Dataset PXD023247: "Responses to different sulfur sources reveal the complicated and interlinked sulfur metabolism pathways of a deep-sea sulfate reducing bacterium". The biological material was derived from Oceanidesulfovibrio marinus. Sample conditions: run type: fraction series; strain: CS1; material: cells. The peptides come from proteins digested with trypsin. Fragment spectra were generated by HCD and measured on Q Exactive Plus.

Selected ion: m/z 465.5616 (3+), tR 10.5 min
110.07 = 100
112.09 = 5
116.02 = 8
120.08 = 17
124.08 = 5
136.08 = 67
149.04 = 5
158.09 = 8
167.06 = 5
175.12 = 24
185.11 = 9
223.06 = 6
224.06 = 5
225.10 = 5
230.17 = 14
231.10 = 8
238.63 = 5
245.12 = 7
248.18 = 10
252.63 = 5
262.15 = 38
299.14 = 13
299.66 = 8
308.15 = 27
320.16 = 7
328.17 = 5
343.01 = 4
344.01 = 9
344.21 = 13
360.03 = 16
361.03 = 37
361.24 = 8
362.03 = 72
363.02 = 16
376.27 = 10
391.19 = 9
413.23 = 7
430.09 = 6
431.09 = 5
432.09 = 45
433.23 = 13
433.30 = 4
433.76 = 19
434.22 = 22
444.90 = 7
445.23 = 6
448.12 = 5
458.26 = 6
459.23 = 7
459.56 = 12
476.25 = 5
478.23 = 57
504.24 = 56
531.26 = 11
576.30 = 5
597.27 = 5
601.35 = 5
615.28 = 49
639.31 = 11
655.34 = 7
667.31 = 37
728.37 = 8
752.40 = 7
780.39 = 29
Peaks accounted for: y1 +R (175.12); y2 +S (262.15); y3 +E (391.19); y4 +S (478.23); y5 +H (615.28); y5(2+) (308.15); y6 +L (728.37); b1 +(+229.16)-N (344.21); b2 +C(+57.02) (504.24); b3 +Y (667.31); b4 +L (780.39); b5(2+) +H (459.23); y1-NH3 (158.09); y2-NH3 (245.12); y5-H2O (597.27); y5-H2O(2+) (299.14); a2 (476.25); a3 (639.31); a4 (752.40); precursor-H2O(3+) (459.56); int(HS) (225.10); H immonium (110.07); R-NH3 immonium (112.09); Y immonium (136.08); whole tag (230.17)
Top hit: (+229.16)-NC(+57.02)YLHSESR
Reliability: confident
Monoisotopic mass: 1393.6611 Da | Intensity explained: 58% | Backbone bonds with an ion: 8 of 8 | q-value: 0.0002 | Stretches of unproven order: none